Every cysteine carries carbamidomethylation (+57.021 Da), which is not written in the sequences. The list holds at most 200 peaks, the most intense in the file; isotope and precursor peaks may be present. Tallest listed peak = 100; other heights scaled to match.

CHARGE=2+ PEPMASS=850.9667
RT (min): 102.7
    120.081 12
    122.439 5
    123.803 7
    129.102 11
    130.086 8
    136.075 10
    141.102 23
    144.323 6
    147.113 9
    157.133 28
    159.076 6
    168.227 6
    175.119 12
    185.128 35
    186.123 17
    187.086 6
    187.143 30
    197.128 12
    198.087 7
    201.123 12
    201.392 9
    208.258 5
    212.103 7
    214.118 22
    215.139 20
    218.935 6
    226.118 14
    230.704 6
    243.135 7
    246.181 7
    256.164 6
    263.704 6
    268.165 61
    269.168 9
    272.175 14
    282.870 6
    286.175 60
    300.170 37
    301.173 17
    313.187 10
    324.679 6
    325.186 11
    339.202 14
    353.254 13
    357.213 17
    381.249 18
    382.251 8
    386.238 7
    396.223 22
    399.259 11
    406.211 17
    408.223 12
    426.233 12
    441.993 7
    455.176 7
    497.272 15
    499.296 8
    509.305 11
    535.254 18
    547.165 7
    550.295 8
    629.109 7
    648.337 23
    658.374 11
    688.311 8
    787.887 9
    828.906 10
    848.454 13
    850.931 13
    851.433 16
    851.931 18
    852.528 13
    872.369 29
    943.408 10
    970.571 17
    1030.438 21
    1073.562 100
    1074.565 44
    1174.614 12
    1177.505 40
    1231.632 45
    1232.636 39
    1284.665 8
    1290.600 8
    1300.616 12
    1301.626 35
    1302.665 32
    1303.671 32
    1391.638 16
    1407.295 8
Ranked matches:
  AITIAGTPQSIIECVK 0.99
Formula: C74H129N19O24S | Monoisotopic mass: 1699.9179 Da | Mass error: +0.6 ppm | Intensity explained: 52% | Backbone bonds with an ion: 12 of 15 | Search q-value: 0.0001 | From protein: Poly(rC) binding protein 2 (PCBP2, A0A671YCW4) | Protein's organism: Sparus aurata | Neutral mass: 1699.919 Da
Peak assignments: 129.102 [y(1)-H2O], 130.086 [y(1)-NH3], 147.113 [y(1)], 157.133 [a(2)], 159.076 [int GT], 185.128 [b(2)], 187.143 [int IT-CO], 197.128 [int IT-H2O], 201.123 [int SI], 215.139 [int IT], 226.118 [int PQ], 243.135 [int IE], 246.181 [y(2)], 268.165 [b(3)-H2O], 269.168 [b(3)-H2O isotope], 286.175 [b(3)], 381.249 [b(4)-H2O], 382.251 [b(4)-H2O isotope], 399.259 [b(4)], 406.211 [y(3)], 426.233 [int PQSI], 509.305 [b(6)-H2O], 535.254 [y(4)], 648.337 [y(5)], 848.454 [y(7)], 1073.562 [y(9)], 1074.565 [y(9) isotope], 1174.614 [y(10)], 1231.632 [y(11)], 1232.636 [y(11) isotope], 1284.665 [y(12)-H2O], 1302.665 [y(12)], 1303.671 [y(12) isotope]

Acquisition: The sample comes from Sparus aurata. Sample details: material: skin mucus; treatment: hypoxia. The protease here was trypsin. The mass spectrometer was Q Exactive.